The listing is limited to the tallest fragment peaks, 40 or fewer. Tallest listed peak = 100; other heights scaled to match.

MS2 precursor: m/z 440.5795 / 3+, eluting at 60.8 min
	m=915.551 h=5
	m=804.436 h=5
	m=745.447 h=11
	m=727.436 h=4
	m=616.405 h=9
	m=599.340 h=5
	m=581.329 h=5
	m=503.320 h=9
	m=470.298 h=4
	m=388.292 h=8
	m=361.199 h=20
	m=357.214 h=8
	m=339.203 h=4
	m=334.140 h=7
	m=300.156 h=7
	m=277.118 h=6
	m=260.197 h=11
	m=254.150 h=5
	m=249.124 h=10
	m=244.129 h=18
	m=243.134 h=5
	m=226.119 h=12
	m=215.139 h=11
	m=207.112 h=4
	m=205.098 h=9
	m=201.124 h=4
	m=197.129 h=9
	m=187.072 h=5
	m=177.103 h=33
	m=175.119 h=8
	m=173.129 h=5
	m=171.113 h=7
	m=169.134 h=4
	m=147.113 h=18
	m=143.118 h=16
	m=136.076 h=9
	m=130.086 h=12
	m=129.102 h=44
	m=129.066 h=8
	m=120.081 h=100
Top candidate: AGFEGIEIDKIK, 99%
Calculated monoisotopic mass: 1318.7133 Da; Precursor error: +2.6 ppm; Backbone bonds with an ion: 8 of 11; Protein: Selenocysteine-specific translation elongation factor (selB, Q73LA2); Location: 492-503; Protein's organism: Treponema denticola; Stretches of unproven order: A1-G2, F3-E4, G5-I6
Interpreted peaks:
147.113 y1
260.197 y2
388.292 y3
503.320 y4
616.405 y5
745.447 y6
915.551 y8
129.066 b2
129.102 y1-H2O
130.086 y1-NH3
727.436 y6-H2O
143.118 int. GI-CO
171.113 int. GI
177.103 int. GF-CO
187.072 int. EG
205.098 int. GF
215.139 int. IE-CO
243.134 int. IE
244.129 int. DK
249.124 int. FE-CO
277.118 int. FE
300.156 int. EGI
334.140 int. GFE
357.214 int. IDK
470.298 int. IDKI
120.081 immonium F

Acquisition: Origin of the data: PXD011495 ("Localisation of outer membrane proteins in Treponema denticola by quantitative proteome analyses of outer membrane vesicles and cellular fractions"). Species: Treponema denticola ATCC 35405. Sample details: strain: ATCC 35405. Proteins were digested with trypsin. Precursors were fragmented using HCD; instrument: Q Exactive.